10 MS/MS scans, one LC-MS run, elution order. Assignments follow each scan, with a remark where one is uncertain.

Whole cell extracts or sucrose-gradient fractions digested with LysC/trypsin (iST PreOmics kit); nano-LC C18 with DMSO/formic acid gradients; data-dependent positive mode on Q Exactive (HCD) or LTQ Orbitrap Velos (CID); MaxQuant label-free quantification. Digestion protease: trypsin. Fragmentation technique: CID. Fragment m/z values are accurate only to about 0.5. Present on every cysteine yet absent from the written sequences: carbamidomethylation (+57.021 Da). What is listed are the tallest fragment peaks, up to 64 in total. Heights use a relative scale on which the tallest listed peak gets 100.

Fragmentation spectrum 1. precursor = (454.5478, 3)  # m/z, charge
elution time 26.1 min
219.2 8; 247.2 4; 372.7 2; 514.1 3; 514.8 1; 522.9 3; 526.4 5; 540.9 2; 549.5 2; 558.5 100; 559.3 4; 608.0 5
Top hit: FVAQM(+15.99)NAHGGGEK - 90%
Mods: oxidation on M5
Bonds covered: 3 of 12
Precursor neutral mass: 1360.622 Da
Order not fixed by the main ion series: Q4-K13
Identified fragments:
| m/z | ion |
|---|---|
| 247.2 | b2 |
| 372.7 | y11+++ |
| 522.9 | y10++ |
| 558.5 | y11++ |
| 608.0 | y12++ |

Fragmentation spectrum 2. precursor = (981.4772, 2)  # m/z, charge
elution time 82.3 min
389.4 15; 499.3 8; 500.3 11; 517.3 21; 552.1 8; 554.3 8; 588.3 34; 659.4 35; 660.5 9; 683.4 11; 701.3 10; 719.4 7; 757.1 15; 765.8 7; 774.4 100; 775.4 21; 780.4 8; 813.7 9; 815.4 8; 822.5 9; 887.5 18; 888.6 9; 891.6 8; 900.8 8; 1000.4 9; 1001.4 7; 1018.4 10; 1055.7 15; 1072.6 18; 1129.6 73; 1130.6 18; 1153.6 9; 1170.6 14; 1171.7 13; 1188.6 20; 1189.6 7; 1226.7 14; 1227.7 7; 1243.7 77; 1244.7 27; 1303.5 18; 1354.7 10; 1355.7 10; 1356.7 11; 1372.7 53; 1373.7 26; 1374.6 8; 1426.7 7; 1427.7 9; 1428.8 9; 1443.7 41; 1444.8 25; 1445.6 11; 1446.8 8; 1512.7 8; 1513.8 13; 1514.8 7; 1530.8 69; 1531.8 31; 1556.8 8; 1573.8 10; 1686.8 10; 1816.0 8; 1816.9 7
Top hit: GSSSISAENGQGIDAAQLEK - 99%
Mods: none
Bonds covered: 16 of 19
Precursor neutral mass: 1960.940 Da
Order not fixed by the main ion series: G1-S4
Identified fragments:
| m/z | ion |
|---|---|
| 389.4 | y3 |
| 499.3 | y4-H2O |
| 500.3 | y4-NH3 |
| 517.3 | y4 |
| 588.3 | y5 |
| 659.4 | y6 |
| 660.5 | y6 M+1 |
| 701.3 | b8-H2O |
| 719.4 | b8 |
| 757.1 | y15-H2O++ |
| 765.8 | y15++ |
| 774.4 | y7 |
| 775.4 | y7 M+1 |
| 815.4 | b9-H2O |
| 822.5 | y16++ |
| 887.5 | y8 |
| 888.6 | y8 M+1 |
| 1000.4 | b11-H2O |
| 1018.4 | b11 |
| 1072.6 | y10 |
| 1129.6 | y11 |
| 1130.6 | y11 M+1 |
| 1170.6 | b13-H2O |
| 1171.7 | b13-H2O M+1 |
| 1188.6 | b13 |
| 1189.6 | b13 M+1 |
| 1226.7 | y12-NH3 |
| 1227.7 | y12-NH3 M+1 |
| 1243.7 | y12 |
| 1244.7 | y12 M+1 |
| 1303.5 | b14 |
| 1354.7 | y13-H2O |
| 1355.7 | y13-H2O M+1 |
| 1372.7 | y13 |
| 1373.7 | y13 M+1 |
| 1374.6 | b15 |
| 1426.7 | y14-NH3 |
| 1427.7 | b16-H2O |
| 1443.7 | y14 |
| 1444.8 | y14 M+1 |
| 1512.7 | y15-H2O |
| 1513.8 | y15-NH3 |
| 1514.8 | y15-NH3 M+1 |
| 1530.8 | y15 |
| 1531.8 | y15 M+1 |
| 1556.8 | b17-NH3 |
| 1573.8 | b17 |
| 1686.8 | b18 |
| 1816.0 | b19 |
| 1816.9 | b19 M+1 |

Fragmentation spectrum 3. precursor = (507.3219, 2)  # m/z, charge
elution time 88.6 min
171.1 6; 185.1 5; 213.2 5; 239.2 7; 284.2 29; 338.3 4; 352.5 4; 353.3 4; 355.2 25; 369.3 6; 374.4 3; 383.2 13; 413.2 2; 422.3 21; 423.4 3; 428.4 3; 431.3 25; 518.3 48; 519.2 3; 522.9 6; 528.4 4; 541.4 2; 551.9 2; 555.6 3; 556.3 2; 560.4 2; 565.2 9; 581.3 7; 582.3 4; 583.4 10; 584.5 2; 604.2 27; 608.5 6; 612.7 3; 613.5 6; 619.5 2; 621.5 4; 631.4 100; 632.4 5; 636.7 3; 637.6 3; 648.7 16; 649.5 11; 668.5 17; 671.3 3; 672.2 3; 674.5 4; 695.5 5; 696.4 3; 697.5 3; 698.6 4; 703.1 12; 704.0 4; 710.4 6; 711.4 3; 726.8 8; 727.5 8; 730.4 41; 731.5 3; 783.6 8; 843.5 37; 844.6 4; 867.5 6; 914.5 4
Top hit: VALVLSGGGIK - 99%
Mods: none
Bonds covered: 8 of 10
Precursor neutral mass: 1012.629 Da
Order not fixed by the main ion series: G9-I10
Identified fragments:
| m/z | ion |
|---|---|
| 171.1 | b2 |
| 284.2 | b3 |
| 355.2 | a4 |
| 383.2 | b4 |
| 422.3 | y9++ |
| 431.3 | y5 |
| 518.3 | y6 |
| 519.2 | y6 M+1 |
| 583.4 | b6 |
| 584.5 | b6 M+1 |
| 631.4 | y7 |
| 632.4 | y7 M+1 |
| 697.5 | b8 |
| 730.4 | y8 |
| 731.5 | y8 M+1 |
| 843.5 | y9 |
| 844.6 | y9 M+1 |
| 867.5 | b10 |
| 914.5 | y10 |

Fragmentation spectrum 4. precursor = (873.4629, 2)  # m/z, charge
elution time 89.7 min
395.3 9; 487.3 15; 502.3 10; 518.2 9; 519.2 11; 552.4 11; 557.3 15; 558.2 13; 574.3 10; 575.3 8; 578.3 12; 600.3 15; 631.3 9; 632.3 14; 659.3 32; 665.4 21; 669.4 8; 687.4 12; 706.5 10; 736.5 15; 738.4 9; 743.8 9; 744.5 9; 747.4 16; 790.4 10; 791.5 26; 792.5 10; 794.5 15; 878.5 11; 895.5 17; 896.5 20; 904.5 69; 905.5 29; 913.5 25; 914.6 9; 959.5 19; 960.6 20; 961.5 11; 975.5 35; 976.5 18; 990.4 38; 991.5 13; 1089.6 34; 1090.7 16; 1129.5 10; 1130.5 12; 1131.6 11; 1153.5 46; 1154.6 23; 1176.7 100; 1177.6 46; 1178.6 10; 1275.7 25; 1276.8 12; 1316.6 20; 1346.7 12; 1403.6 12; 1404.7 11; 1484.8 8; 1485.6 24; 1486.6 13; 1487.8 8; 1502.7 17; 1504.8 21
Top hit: LQGTAVSNAAPASGNFLK - 99%
Mods: none
Bonds covered: 11 of 17
Precursor neutral mass: 1744.911 Da
Order not fixed by the main ion series: L1-Q2, G3-T4, G14-K18
Identified fragments:
| m/z | ion |
|---|---|
| 552.4 | b6-H2O |
| 578.3 | y5 |
| 665.4 | y6 |
| 736.5 | y7 |
| 895.5 | b10-H2O |
| 896.5 | b10-NH3 |
| 904.5 | y9 |
| 905.5 | y9 M+1 |
| 913.5 | b10 |
| 914.6 | b10 M+1 |
| 975.5 | y10 |
| 976.5 | y10 M+1 |
| 1089.6 | y11 |
| 1090.7 | y11 M+1 |
| 1176.7 | y12 |
| 1177.6 | y12 M+1 |
| 1275.7 | y13 |
| 1276.8 | y13 M+1 |
| 1346.7 | y14 |
| 1504.8 | y16 |

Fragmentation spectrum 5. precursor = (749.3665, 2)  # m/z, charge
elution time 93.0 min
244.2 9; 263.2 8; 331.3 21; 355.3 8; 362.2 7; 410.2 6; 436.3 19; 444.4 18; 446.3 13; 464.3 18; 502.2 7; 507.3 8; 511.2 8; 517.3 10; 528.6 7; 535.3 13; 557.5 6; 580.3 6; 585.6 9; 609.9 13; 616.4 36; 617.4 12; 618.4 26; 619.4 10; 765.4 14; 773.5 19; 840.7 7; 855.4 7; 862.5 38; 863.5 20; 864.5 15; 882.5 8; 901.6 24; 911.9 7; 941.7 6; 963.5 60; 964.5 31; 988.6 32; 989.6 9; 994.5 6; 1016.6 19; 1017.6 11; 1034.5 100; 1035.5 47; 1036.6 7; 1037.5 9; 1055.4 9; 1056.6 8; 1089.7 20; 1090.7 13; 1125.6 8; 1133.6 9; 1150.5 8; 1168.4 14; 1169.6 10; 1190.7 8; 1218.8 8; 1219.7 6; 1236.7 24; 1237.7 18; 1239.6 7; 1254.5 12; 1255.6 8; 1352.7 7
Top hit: GYSGVATFVNEEPK - 99%
Mods: none
Bonds covered: 9 of 13
Precursor neutral mass: 1496.718 Da
Order not fixed by the main ion series: G1-S3, F8-V9, P13-K14
Identified fragments:
| m/z | ion |
|---|---|
| 244.2 | y2 |
| 355.3 | y3-H2O |
| 436.3 | a5 |
| 446.3 | b5-H2O |
| 464.3 | b5 |
| 502.2 | y4 |
| 507.3 | a6 |
| 517.3 | b6-H2O |
| 535.3 | b6 |
| 616.4 | y5 |
| 617.4 | y5 M+1 |
| 765.4 | b8-H2O |
| 862.5 | y7 |
| 863.5 | y7 M+1 |
| 882.5 | b9 |
| 963.5 | y8 |
| 964.5 | y8 M+1 |
| 1016.6 | y9-H2O |
| 1034.5 | y9 |
| 1035.5 | y9 M+1 |
| 1125.6 | b11 |
| 1133.6 | y10 |
| 1190.7 | y11 |
| 1236.7 | b12-H2O |
| 1237.7 | b12-H2O M+1 |
| 1254.5 | b12 |
| 1255.6 | b12 M+1 |

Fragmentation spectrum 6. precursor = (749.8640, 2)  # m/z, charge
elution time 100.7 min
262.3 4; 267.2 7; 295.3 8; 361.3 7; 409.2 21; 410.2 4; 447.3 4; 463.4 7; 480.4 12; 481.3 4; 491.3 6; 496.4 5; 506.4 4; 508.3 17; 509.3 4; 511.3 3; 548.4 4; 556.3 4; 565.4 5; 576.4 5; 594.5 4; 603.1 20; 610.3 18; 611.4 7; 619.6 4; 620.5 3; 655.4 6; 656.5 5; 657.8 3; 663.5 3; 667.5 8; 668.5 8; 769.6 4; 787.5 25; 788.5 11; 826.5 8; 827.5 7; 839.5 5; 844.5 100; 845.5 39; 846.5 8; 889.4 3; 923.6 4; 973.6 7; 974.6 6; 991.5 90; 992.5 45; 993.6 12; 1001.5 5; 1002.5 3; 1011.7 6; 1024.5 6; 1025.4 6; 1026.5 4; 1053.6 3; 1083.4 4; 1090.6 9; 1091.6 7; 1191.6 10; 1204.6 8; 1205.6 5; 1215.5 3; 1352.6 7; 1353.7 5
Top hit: FFNVFGPNEYHK - 99%
Mods: none
Bonds covered: 9 of 11
Precursor neutral mass: 1497.713 Da
Order not fixed by the main ion series: P7-N8
Identified fragments:
| m/z | ion |
|---|---|
| 295.3 | b2 |
| 409.2 | b3 |
| 410.2 | b3 M+1 |
| 447.3 | y3 |
| 480.4 | a4 |
| 491.3 | b4-NH3 |
| 496.4 | y8++ |
| 508.3 | b4 |
| 509.3 | b4 M+1 |
| 576.4 | y4 |
| 603.1 | y10++ |
| 655.4 | b5 |
| 787.5 | y6 |
| 788.5 | y6 M+1 |
| 826.5 | y7-H2O |
| 844.5 | y7 |
| 845.5 | y7 M+1 |
| 923.6 | b8 |
| 973.6 | y8-H2O |
| 991.5 | y8 |
| 992.5 | y8 M+1 |
| 1090.6 | y9 |
| 1091.6 | y9 M+1 |
| 1204.6 | y10 |
| 1205.6 | y10 M+1 |
| 1215.5 | b10 |
| 1352.6 | b11 |
| 1353.7 | b11 M+1 |

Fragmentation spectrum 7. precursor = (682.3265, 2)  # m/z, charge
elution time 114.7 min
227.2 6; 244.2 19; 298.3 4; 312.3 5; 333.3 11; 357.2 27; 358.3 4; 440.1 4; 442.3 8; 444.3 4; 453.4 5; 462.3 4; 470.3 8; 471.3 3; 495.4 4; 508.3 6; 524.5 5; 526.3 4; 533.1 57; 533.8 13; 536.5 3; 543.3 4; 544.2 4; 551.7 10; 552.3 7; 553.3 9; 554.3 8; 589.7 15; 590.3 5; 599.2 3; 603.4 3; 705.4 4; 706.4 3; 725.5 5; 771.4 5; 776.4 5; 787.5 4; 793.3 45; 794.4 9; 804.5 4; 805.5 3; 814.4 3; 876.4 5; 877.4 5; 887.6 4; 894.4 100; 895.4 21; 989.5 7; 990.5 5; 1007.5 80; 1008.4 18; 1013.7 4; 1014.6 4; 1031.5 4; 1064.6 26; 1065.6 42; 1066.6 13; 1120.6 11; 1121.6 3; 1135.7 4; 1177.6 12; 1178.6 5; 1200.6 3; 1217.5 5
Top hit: WGILTNGCEWK - 99%
Mods: only the fixed ones
Bonds covered: 8 of 10
Precursor neutral mass: 1362.638 Da
Order not fixed by the main ion series: N6-C8
Identified fragments:
| m/z | ion |
|---|---|
| 244.2 | b2 |
| 333.3 | y2 |
| 357.2 | b3 |
| 358.3 | b3 M+1 |
| 442.3 | a4 |
| 444.3 | y3-H2O |
| 462.3 | y3 |
| 470.3 | b4 |
| 471.3 | b4 M+1 |
| 553.3 | b5-H2O |
| 589.7 | y10++ |
| 725.5 | b7-NH3 |
| 776.4 | y6-NH3 |
| 793.3 | y6 |
| 794.4 | y6 M+1 |
| 876.4 | y7-H2O |
| 877.4 | y7-NH3 |
| 894.4 | y7 |
| 895.4 | y7 M+1 |
| 989.5 | y8-H2O |
| 1007.5 | y8 |
| 1008.4 | y8 M+1 |
| 1014.6 | b9-NH3 |
| 1031.5 | b9 |
| 1120.6 | y9 |
| 1121.6 | y9 M+1 |
| 1177.6 | y10 |
| 1178.6 | y10 M+1 |
| 1200.6 | b10-NH3 |
| 1217.5 | b10 |

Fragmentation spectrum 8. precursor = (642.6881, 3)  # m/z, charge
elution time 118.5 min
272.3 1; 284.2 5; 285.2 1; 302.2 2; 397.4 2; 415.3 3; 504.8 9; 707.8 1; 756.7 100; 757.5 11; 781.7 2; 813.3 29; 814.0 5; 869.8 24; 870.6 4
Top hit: STILPETIGLTFAVHNGR - 60%
Precursor neutral mass: 1925.042 Da
Identified fragments:
| m/z | ion |
|---|---|
| 284.2 | b3-H2O |
| 302.2 | b3 |
| 415.3 | b4 |
| 756.7 | y14++ |
| 813.3 | y15++ |
| 869.8 | y16++ |

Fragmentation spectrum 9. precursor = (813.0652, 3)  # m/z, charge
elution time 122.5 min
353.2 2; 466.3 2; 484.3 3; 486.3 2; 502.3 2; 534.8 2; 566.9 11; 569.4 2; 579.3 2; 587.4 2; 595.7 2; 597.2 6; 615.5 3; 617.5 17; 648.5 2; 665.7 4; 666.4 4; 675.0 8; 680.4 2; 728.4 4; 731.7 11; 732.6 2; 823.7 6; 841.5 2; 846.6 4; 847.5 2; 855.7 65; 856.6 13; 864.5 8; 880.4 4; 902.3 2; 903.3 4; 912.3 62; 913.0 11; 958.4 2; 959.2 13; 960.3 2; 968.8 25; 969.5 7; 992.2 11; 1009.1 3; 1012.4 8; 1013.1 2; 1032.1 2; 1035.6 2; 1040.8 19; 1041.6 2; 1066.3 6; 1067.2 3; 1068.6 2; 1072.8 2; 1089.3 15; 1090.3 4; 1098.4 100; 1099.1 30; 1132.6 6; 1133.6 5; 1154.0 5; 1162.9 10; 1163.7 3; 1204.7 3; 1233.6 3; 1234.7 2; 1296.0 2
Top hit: IEDGSLITFLDTPGHEAFTAM(+15.99)R - 50%; else LEDGSLITFLDTPGHEAFTAM(+15.99)R - 50%
Precursor neutral mass: 2436.174 Da
Identified fragments (top candidate):
| m/z | ion |
|---|---|
| 484.3 | b5-H2O |
| 502.3 | b5 |
| 566.9 | y10++ |
| 597.2 | b6-H2O |
| 615.5 | b6 |
| 617.5 | y11++ |
| 728.4 | b7 |
| 731.7 | y13++ |
| 841.5 | y7 |
| 855.7 | y15++ |
| 912.3 | y16++ |
| 968.8 | y17++ |
| 1040.8 | y19++ |
| 1089.3 | b10 or y20-H2O++ |
| 1098.4 | y20++ |
| 1132.6 | y10 |
| 1133.6 | y10 M+1 |
| 1162.9 | y21++ |
| 1204.7 | b11 |
| 1233.6 | y11 |
| 1234.7 | y11 M+1 |

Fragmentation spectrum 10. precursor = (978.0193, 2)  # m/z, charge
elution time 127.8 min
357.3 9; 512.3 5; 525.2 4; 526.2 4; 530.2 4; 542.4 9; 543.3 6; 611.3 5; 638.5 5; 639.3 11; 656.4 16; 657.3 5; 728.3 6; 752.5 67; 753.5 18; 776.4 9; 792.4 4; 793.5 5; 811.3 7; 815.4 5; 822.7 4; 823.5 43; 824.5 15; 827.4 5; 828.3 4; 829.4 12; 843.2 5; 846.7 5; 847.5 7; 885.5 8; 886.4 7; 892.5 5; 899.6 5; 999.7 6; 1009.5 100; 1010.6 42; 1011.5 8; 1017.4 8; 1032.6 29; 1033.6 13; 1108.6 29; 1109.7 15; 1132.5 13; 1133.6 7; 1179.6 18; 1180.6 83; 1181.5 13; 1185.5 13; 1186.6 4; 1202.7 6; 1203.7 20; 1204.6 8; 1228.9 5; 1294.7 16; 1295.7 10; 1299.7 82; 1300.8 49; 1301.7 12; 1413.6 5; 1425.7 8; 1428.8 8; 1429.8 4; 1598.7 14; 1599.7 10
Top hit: TSLDLMDAVADAPIGQPIK - 99%
Mods: none
Bonds covered: 11 of 18
Precursor neutral mass: 1954.024 Da
Order not fixed by the main ion series: T1-L3, D4-L5, P13-I14, G15-Q16, P17-K19
Identified fragments:
| m/z | ion |
|---|---|
| 357.3 | y3 |
| 512.3 | b5-H2O |
| 525.2 | y5-NH3 |
| 530.2 | b5 |
| 542.4 | y5 |
| 638.5 | y6-NH3 |
| 752.5 | y7 |
| 753.5 | y7 M+1 |
| 776.4 | b7 |
| 823.5 | y8 |
| 824.5 | y8 M+1 |
| 827.4 | y16++ |
| 829.4 | b8-H2O |
| 847.5 | b8 |
| 1009.5 | y10 |
| 1010.6 | y10 M+1 |
| 1017.4 | b10 |
| 1108.6 | y11 |
| 1109.7 | y11 M+1 |
| 1132.5 | b11 |
| 1133.6 | b11 M+1 |
| 1179.6 | y12 |
| 1185.5 | b12-H2O |
| 1186.6 | b12-H2O M+1 |
| 1203.7 | b12 |
| 1204.6 | b12 M+1 |
| 1294.7 | y13 |
| 1295.7 | y13 M+1 |
| 1413.6 | b14 |
| 1425.7 | y14 |
| 1598.7 | b16 |
| 1599.7 | b16 M+1 |